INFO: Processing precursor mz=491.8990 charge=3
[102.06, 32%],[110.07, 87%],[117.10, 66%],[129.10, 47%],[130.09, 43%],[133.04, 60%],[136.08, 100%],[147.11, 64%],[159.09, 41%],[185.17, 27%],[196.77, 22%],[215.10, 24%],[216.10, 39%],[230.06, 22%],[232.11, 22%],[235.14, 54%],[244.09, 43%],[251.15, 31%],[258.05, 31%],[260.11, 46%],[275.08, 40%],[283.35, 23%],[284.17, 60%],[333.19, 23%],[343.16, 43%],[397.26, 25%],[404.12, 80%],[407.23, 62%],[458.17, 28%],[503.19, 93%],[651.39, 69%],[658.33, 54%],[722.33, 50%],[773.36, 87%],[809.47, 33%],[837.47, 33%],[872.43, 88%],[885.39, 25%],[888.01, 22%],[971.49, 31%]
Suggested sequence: VC[Carbamidomethyl]NEVVDTC[Carbamidomethyl]LHK (99%)
Modified residues: carbamidomethylation on C2 and carbamidomethylation on C9
Chemical formula: C60H100N18O21S2
Calculated monoisotopic mass: 1472.6752 Da
Precursor mass error: -0.0 ppm
Bond coverage: 8 of 11
Precursor neutral mass: 1472.675 Da
Stretches of unproven order: V1-C2, N3-E4, T8-C9
Explained peaks: 147.11: y1, 284.17: y2, 397.26: y3, 658.33: y5, 773.36: y6, 872.43: y7, 971.49: y8, 260.11: b2, 503.19: b4, 129.10: y1-H2O, 130.09: y1-NH3, 232.11: a2, 343.16: internal-NEV, 404.12: internal-C[Carbamidomethyl]NE, 102.06: Imm-E, 110.07: Imm-H, 133.04: Imm-C(cam)

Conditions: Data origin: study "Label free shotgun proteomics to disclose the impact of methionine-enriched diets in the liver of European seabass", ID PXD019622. Taxon: Dicentrarchus labrax. Sample details: material: liver; time: 85 days of feeding. Digestion protease: trypsin. Acquisition was done on Q Exactive.